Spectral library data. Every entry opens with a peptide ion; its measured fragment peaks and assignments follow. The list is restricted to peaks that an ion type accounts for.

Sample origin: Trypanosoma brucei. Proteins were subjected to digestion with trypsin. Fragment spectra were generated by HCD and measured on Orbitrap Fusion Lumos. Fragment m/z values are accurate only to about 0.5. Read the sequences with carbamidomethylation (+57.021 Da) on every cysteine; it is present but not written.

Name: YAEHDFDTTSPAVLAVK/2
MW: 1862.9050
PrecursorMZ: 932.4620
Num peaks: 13
246.2 100 y2
317.2 54 y3
430.3 61 y4
473.2 40 a4
616.3 59 b5
668.5 48 b12^2
697.5 44 y7
878.4 52 b7
1167.5 57 b10
1248.8 46 y12
1335.7 71 b12
1363.8 40 y13
1434.6 41 b13
ID confidence: 0.99

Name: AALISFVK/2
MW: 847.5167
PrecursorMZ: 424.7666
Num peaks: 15
115.2 100 a2
120.2 30 F immonium
129.2 24 y1-H2O
143.1 54 b2
147.2 48 y1
246.2 57 y2
256.2 15 b3
393.3 25 y3
480.3 96 y4
481.3 23 y4 isotope
593.4 63 y5
594.4 21 y5 isotope
706.5 32 y6
707.5 13 y6 isotope
777.5 10 y7
ID confidence: 0.99